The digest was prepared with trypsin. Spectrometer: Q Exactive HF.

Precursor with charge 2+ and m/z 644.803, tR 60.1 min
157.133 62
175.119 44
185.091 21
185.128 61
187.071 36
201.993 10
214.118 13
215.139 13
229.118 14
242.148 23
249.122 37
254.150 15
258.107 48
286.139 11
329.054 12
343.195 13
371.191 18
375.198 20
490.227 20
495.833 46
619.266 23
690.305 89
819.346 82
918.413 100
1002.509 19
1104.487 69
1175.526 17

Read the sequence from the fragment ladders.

Since the precursor at m/z 644.803 has charge 2+, its neutral mass is 1287.591 Da.

y ions: C-terminus first, starting mass water plus a proton (19.018):
y1 175.119: +156.101 = R
y3 375.198: +200.079 = a gap (could be A + E, in either order)
y4 490.227: +115.029 = D
y5 619.266: +129.039 = E
y6 690.305: +71.039 = A
y7 819.346: +129.041 = E
y8 918.413: +99.067 = V
y? 1104.487: +186.074 = a gap (could be W, or A + D, or E + G, in either order)
y? 1175.526: +71.039 = A
Gap from the last y ion to MH+: 113.07 = L/I

Start at 1.007 (a proton) and follow the b series from the N-terminus:
b2 185.128: +184.121 = a gap (could be A + L/I, in either order)
b3 242.148: +57.020 = G
b4 371.191: +129.043 = E

These steps get as far as LAGEVEAED{200.079}R, leaving the gaps open. Leu and Ile weigh the same, so both are written L.

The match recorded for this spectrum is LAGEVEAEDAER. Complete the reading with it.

Gap 200.079 -> AE (200.080)
Peptide mass: 1287.594 Da (calculated).

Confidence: confident
Ion assignments: 175.119: y1 | 375.198: y3 | 490.227: y4 | 619.266: y5 | 690.305: y6 | 819.346: y7 | 918.413: y8 | 1104.487: y10 | 1175.526: y11 | 185.128: b2 | 242.148: b3 | 371.191: b4 | 157.133: a2 | 343.195: a4 | 187.071: int(GE) | 229.118: int(EV) | 258.107: int(AGE) | 286.139: int(GEV)